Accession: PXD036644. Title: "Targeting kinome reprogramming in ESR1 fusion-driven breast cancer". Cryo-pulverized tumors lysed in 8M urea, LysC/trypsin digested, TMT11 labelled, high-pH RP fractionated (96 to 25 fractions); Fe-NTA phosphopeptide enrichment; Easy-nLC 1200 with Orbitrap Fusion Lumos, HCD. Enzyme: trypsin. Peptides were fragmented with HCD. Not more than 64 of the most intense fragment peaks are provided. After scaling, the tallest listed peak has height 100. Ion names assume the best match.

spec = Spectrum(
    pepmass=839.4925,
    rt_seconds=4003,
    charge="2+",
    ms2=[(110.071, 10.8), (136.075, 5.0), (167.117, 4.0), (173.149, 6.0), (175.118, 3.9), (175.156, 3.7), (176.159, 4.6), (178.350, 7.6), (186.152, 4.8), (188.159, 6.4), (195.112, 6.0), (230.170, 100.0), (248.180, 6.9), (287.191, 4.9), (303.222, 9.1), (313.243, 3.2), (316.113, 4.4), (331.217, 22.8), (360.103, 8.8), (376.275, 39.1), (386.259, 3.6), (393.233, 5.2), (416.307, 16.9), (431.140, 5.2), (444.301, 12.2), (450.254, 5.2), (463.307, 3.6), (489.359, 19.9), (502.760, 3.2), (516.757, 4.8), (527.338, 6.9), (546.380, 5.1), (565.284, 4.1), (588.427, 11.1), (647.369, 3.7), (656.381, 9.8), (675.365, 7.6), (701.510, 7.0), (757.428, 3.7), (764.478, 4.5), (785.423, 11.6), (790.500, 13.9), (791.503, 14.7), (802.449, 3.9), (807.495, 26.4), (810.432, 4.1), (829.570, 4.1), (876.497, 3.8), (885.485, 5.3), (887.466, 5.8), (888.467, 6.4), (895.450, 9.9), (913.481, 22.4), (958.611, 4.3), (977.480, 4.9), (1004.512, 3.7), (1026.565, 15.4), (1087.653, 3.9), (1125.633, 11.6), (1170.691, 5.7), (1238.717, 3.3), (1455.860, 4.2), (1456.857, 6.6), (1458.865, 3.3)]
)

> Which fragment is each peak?
376.275 [y1 +K[TMT6plex]]; 489.359 [y2 +L]; 588.427 [y3 +V]; 701.510 [y4 +L]; 829.570 [y5 +Q]; 958.611 [y6 +E]; 1087.653 [y7 +E]; 331.217 [b1 +[TMT6plex]-T]; 444.301 [b2 +I]; 977.480 [b6]; 1170.691 [y8-CH4SO]; 527.338 [b3-CH4SO]; 656.381 [b4-CH4SO]; 785.423 [b5-CH4SO]; 913.481 [b6-CH4SO]; 1026.565 [b7-CH4SO]; 1125.633 [b8-CH4SO]; 1238.717 [b9-CH4SO]; 303.222 [a1]; 416.307 [a2]; 807.495 [precursor-CH4SO++]; 230.170 [whole tag]

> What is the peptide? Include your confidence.
[TMT6plex]-TIM[Oxidation]EEQLVLK[TMT6plex]
Posterior probability: 99%
Runners-up: none

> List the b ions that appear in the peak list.
b1, b2 and b6.

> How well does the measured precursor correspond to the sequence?
The calculated m/z is 839.4967, so the error is -5.0 ppm.

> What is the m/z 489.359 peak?
m/z 489.359 = y2; the last 2 residues (LK), charge 1+.